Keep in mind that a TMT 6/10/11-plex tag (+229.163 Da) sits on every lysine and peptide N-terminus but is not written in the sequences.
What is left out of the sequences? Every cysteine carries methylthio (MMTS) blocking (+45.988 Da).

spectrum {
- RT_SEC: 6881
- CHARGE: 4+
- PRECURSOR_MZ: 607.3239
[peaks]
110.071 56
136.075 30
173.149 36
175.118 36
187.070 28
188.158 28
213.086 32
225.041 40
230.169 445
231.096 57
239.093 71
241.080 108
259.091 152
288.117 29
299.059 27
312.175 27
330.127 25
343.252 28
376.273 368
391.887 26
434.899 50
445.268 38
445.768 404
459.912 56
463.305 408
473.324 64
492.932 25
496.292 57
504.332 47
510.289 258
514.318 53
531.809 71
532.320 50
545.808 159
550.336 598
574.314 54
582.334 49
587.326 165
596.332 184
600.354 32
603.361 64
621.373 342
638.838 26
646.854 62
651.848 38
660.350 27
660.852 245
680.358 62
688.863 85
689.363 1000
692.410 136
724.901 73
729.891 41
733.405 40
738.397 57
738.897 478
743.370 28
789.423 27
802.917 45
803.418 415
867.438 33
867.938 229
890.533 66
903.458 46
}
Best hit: SKTDEATEGVEEAASSK, 99%
Modifications: only the fixed ones
Chemical formula: C93[13C]12H175N22[15N]3O39
Precursor mass error: -5.3 ppm
Share of listed intensity explained: 81%
Precursor neutral mass: 2425.266 Da
Identified fragments: 187.07 [internal-EG] | 213.09 [internal-TE-H2O] | 230.17 [intact tag] | 231.10 [internal-TE] | 241.08 [internal-EE-H2O] | 259.09 [internal-EE] | 288.12 [internal-TEG] | 330.13 [internal-EEA] | 376.27 [y1] | 445.77 [b4(2+)] | 463.31 [y2] | 510.29 [b5(2+)] | 545.81 [b6(2+)] | 550.34 [y3] | 587.33 [b7-H2O(2+)] | 596.33 [b7(2+)] | 603.36 [y4-H2O] | 621.37 [y4] | 651.85 [b8-H2O(2+)] | 660.85 [b8(2+)] | 680.36 [b9-H2O(2+)] | 689.36 [b9(2+)] | 692.41 [y5] | 729.89 [b10-H2O(2+)] | 738.90 [b10(2+)] | 803.42 [b11(2+)] | 867.94 [b12(2+)] | 890.53 [b4] | 903.46 [b13(2+)]

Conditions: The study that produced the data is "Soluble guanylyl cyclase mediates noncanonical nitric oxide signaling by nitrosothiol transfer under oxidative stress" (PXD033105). Species in the dataset: Mus musculus and Rattus norvegicus. The proteins underwent trypsin digestion. Acquired on Q Exactive HF.